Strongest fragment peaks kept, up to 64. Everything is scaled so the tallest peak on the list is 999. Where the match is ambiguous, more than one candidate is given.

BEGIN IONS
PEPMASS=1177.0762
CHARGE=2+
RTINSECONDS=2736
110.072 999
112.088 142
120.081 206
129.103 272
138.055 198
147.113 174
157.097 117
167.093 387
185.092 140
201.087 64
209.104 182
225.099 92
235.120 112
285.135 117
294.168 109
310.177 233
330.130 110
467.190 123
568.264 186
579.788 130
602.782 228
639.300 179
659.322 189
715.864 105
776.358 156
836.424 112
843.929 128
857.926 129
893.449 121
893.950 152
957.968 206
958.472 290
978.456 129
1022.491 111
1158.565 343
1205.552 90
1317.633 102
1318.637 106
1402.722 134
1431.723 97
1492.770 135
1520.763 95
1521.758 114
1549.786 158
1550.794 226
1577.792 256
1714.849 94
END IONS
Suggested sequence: no peptide assigned
Measured neutral mass: 2352.138 Da

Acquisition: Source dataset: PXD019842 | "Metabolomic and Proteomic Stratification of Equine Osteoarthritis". The biological material was derived from Equus caballus. Sample details: material: synovial fluid; extract: native (no depletion). The digest was prepared with trypsin. Data acquired on Q Exactive.